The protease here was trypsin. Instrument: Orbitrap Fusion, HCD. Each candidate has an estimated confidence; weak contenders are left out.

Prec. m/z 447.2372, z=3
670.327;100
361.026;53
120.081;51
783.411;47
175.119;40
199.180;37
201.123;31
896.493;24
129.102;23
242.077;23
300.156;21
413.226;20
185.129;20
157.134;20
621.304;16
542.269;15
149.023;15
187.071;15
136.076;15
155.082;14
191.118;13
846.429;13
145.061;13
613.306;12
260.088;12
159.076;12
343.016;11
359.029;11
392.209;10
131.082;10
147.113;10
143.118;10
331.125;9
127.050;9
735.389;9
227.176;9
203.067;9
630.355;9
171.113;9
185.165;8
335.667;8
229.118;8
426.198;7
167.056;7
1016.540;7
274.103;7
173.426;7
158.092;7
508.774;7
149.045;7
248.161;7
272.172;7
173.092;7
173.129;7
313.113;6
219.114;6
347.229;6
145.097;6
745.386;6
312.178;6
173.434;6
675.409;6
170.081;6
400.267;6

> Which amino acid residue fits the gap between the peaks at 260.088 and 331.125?
The match is alanine (A): gap 71.037, residue mass 71.037.

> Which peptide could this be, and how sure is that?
{"GSDAILLGAETHR": 0.99}

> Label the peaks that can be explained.
ion	m/z
b2-H2O	127.050
b2	145.061
y1-NH3	158.092
y1	175.119
b3-H2O	242.077
b3	260.088
int(SDA)	274.103
int(DAI)	300.156
y2	312.178
b4-H2O	313.113
b4	331.125
y6(2+)	335.667
y7(2+)	392.209
y3	413.226
b5-H2O	426.198
y4	542.269
y5	613.306
y6	670.327
y7	783.411
y8	896.493

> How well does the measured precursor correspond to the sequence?
The calculated m/z comes out at 447.2370, for an error of +0.4 ppm.

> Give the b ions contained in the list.
b2, b3 and b4.